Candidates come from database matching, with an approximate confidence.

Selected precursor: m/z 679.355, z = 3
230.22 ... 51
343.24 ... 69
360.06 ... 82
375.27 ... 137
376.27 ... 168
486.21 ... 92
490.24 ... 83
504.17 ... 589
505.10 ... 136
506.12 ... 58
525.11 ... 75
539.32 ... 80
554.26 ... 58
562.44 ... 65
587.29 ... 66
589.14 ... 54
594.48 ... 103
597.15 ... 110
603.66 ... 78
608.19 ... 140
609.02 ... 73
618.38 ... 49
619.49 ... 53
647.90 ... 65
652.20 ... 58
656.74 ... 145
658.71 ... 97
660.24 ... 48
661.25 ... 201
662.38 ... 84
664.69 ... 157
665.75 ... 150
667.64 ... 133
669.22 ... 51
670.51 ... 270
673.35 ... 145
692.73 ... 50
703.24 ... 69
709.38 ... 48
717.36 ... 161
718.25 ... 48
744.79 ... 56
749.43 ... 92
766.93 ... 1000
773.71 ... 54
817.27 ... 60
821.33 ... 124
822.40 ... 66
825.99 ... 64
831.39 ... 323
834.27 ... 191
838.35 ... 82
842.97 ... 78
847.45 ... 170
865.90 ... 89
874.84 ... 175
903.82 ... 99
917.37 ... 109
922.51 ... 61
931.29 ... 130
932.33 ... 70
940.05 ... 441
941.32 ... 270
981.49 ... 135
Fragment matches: 375.27 is y3; 504.17 is y4; 821.33 is y7; 603.66 is y10++; 773.71 is y14++; 847.45 is y15++; 343.24 is b1; 490.24 is b2; 917.37 is b7; 608.19 is b9++; 658.71 is b10++; 709.38 is b11++; 766.93 is b12++; 831.39 is b13++; 874.84 is b14++; 931.29 is b15++; 486.21 is y4-H2O; 703.24 is y6-NH3; 838.35 is y15-H2O++; 865.90 is b14-H2O++; 922.51 is b15-H2O++; 717.36 is b5 or y13++; 673.35 is parent-H2O+++; 505.10 is y4 isotope
Proposed peptides:
- (+229.16)-LFIGGLSFETTDESLR + a sodium ion in place of a proton (+21.982 Da) (site open)	fairly high
Observed mass: 2035.043 Da

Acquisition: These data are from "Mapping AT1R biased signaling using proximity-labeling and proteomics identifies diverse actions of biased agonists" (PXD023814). The sample derives from Homo sapiens. Experimental condition: material: cells (streptavidin-enriched proximity-labeled proteins); genotype: doxycycline-inducible AT1R-APEX overexpression; extract: biotin-streptavidin enrichment; method: TMT multiplexed labeling, Orbitrap. The protease here was trypsin. The data were collected using CID fragmentation. Fragment masses are of low resolution, good to about 0.5 m/z.